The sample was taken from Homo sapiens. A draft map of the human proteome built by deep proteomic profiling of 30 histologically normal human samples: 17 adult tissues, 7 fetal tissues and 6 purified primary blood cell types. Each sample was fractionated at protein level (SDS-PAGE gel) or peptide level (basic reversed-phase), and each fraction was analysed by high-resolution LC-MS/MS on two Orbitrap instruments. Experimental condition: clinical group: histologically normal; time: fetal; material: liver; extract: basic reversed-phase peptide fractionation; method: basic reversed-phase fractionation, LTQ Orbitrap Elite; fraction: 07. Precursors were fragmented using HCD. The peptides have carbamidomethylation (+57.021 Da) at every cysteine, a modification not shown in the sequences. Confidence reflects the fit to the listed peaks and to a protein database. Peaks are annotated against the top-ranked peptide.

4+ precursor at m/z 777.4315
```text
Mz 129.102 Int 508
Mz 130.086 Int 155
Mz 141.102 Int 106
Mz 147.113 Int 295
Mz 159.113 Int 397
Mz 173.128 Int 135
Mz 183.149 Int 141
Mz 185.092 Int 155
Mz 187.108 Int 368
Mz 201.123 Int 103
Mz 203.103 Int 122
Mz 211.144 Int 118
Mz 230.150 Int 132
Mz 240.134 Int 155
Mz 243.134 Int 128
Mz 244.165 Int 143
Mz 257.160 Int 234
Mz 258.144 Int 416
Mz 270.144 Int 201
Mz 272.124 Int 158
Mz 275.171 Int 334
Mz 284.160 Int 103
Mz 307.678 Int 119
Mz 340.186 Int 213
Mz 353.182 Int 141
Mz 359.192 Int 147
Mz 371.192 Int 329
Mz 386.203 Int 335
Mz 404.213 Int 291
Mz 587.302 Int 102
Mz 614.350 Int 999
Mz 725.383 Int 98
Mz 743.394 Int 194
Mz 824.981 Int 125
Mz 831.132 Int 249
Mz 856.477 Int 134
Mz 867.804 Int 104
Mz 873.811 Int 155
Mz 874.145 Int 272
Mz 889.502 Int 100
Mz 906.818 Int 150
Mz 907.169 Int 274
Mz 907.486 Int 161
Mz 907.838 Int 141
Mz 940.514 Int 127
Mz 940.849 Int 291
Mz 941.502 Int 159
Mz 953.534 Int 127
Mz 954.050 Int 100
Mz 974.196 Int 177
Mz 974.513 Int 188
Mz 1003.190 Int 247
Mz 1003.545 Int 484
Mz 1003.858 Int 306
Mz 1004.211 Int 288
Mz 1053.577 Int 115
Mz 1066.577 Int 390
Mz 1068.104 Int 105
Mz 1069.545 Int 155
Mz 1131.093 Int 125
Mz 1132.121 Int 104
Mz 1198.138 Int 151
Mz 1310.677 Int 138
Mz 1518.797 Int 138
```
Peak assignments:
m/z 147.113: y(1)
m/z 275.171: y(2)
m/z 404.213: y(3)
m/z 614.350: y(5)
m/z 307.678: y(5)++
m/z 743.394: y(6)
m/z 856.477: y(7)
m/z 824.981: y(14)++
m/z 889.502: y(15)++
m/z 873.811: y(22)+++
m/z 940.514: y(24)+++
m/z 974.196: y(25)+++
m/z 187.108: b(2)
m/z 129.102: y(1)-H2O
m/z 130.086: y(1)-NH3
m/z 257.160: y(2)-H2O
m/z 258.144: y(2)-NH3
m/z 386.203: y(3)-H2O
m/z 725.383: y(6)-H2O
m/z 270.144: b(3)-H2O
m/z 371.192: b(4)-H2O
m/z 159.113: a(2)
m/z 173.128: TV-CO internal
m/z 183.149: PI-CO internal
m/z 185.092: TT-H2O internal
m/z 201.123: TV internal
m/z 203.103: TT internal
m/z 211.144: PI internal
m/z 230.150: TK internal
m/z 243.134: EI internal
m/z 340.186: LEP internal
m/z 359.192: ETK internal
m/z 874.145: y(22)+++ iso1
m/z 940.849: y(24)+++ iso1
Shortlist: {"VSTTVETKEPEKEIRPALELLEPIEQK": "90%"}
Molecular formula: C137H232N34O47; Precursor mass error: +5.1 ppm; Bond coverage: 11 of 26; Taxon: Homo sapiens; Measured neutral mass: 3105.697 Da